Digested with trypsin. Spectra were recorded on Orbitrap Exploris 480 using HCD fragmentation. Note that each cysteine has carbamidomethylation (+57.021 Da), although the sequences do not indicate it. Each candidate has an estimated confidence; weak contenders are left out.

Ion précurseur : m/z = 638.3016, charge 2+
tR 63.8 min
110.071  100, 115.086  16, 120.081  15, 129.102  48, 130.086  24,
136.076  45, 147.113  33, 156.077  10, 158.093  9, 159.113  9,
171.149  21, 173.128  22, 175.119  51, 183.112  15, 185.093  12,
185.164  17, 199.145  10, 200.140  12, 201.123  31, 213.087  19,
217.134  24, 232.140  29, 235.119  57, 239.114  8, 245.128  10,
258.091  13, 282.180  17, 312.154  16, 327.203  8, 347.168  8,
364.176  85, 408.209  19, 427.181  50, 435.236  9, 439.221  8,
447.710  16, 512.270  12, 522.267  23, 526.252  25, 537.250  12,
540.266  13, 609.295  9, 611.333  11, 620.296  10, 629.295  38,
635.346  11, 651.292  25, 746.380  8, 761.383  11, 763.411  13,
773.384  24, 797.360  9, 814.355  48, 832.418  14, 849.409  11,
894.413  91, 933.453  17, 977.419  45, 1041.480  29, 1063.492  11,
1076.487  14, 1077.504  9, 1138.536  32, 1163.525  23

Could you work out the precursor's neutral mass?
The neutral mass is 1274.589 Da, from (m/z − 1.00728) × 2.

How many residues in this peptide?
It has 11 residues.

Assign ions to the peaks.
136.076 is imm(Y), 158.093 is y(1)-17, 175.119 is y(1), 185.093 is a(2), 213.087 is b(2), 435.236 is y(3), 522.267 is y(4), 629.295 is precursor-18(2+), 635.346 is y(5), 746.380 is y(6)-17, 763.411 is y(6)

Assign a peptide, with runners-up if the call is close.
DPDNAQISPYR
Reliability: strong
Runners-up: n/a
Probable co-eluting peptide: ISVYYNESSSK/2 at m/z 638.81, with 147.113 is y(1), 201.123 is b(2), 408.209 is y(4), 537.250 is y(5), 651.292 is y(6), 814.355 is y(7), 977.419 is y(8), 1076.487 is y(9), 1163.525 is y(10)